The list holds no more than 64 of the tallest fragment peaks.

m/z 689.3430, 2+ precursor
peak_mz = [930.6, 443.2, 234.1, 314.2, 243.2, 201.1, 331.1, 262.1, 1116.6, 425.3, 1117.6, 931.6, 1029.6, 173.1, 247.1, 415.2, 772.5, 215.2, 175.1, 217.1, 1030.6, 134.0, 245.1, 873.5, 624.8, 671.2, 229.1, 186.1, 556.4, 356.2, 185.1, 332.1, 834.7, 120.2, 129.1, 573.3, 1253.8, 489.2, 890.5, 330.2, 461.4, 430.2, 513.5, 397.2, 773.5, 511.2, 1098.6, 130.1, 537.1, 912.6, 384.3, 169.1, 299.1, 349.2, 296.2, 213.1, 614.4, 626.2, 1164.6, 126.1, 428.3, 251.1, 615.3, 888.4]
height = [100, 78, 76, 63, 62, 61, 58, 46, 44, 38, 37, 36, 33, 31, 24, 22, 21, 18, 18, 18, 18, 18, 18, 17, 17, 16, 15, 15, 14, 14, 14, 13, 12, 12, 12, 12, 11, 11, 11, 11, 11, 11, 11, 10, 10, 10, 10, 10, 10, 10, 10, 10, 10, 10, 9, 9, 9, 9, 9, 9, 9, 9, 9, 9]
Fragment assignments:
* 175.1 = y1
* 614.4 = y4
* 772.5 = y6
* 873.5 = y7
* 930.6 = y8
* 1029.6 = y9
* 1116.6 = y10
* 262.1 = b2
* 349.2 = b3
* 1098.6 = y10-H2O
* 245.1 = b2-NH3
* 331.1 = b3-H2O
* 430.2 = b4-H2O
* 234.1 = a2
* 120.2 = immonium F
* 773.5 = y6 M+1
* 931.6 = y8 M+1
* 1030.6 = y9 M+1
* 1117.6 = y10 M+1
Likeliest peptide: NFSVGTGTYYIR (98%)
Bond coverage: 7 of 11; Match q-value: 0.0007; Protein: Peptidase domain protein (Ccel_2583, B8I6R9); Location: 305-316; Measured neutral mass: 1376.671 Da; Residues the ladder does not order: N1-F2, G7-T8, Y9-I11

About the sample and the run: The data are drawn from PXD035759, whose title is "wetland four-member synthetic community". Experimental condition: organism: Ruminiclostridium cellulolyticum + Desulfovibrio vulgaris + Methanospirillum hungatei + Methanosaeta concilii; strain: H10 + Hildenborough + JF-1 + GP6; material: cells (quad-culture cell pellet); medium: modified VM medium with 10 g/L cellulose. Peptides were produced with trypsin as the protease. Fragmentation by HCD; spectra measured on LTQ Orbitrap Elite. MS2 resolution: low (0.5 m/z tolerance).